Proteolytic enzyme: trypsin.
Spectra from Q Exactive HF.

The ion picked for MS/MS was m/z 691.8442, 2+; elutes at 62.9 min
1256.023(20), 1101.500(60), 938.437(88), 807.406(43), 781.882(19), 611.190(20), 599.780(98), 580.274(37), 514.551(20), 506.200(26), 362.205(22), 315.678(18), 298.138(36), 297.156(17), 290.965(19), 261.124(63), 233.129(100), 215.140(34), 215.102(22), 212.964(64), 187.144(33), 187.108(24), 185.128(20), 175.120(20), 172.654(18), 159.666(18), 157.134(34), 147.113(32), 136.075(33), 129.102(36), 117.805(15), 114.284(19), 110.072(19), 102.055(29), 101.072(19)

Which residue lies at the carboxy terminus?
Lysine (K)

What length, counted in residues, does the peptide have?
The peptide is 12 residues long.

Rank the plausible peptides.
1) LAPYMNLSMSQK (very high)

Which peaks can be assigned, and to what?
m/z 101.072: immonium Q
m/z 129.102: y1-H2O
m/z 136.075: immonium Y
m/z 147.113: y1
m/z 157.134: a2
m/z 185.128: b2
m/z 362.205: y3
m/z 580.274: y5
m/z 599.780: y10^2
m/z 807.406: y7
m/z 938.437: y8
m/z 1101.500: y9

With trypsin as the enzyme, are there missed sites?
Missed cleavages: none.

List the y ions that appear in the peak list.
y1, y3, y5, y7, y8, y9 and y10.

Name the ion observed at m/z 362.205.
The signal at m/z 362.205 is annotated y3: the last 3 residues (SQK), charge 1+.